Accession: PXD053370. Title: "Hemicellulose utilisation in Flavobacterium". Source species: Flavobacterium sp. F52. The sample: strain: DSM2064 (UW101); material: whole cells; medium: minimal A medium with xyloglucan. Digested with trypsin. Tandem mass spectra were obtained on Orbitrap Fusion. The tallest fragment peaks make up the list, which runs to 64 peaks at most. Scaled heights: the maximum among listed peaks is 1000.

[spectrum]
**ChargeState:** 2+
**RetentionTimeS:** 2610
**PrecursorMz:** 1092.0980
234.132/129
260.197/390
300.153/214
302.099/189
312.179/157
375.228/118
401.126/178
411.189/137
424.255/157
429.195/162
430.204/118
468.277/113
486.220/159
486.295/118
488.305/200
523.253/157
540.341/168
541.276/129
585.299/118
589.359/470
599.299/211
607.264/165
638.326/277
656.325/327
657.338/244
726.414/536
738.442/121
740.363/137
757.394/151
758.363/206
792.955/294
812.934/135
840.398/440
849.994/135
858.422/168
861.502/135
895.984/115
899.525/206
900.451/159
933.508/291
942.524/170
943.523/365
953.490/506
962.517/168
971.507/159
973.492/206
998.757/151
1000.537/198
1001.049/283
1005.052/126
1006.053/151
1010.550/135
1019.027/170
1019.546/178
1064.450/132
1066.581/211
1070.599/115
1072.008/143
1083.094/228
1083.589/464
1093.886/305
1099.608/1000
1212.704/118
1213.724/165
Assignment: LADEGLGTTLLPYLHTLDLK [confident]
Modified residues: none; Chemical formula: C100H163N23O31; Monoisotopic mass: 2182.1885 Da; Matched intensity: 56%; Observed mass: 2182.181 Da
Interpreted peaks: y2 (260.20); y3 (375.23); y4 (488.31); y5 (589.36); y6 (726.41); y9 (1099.61); y10 (1212.70); y14++ (792.96); y17++ (942.52); b3 (300.15); b4 (429.20); b5 (486.22); b6 (599.30); b7 (656.33); b9 (858.42); b10 (971.51); b18++ (962.52); y17-H2O++ (933.51); b4-H2O (411.19); b7-H2O (638.33); b9-H2O (840.40); b10-H2O (953.49); b11-H2O (1066.58); b17-H2O++ (895.98); p-H2O++ (1083.09); p-NH3++ (1083.59); int DEG (302.10)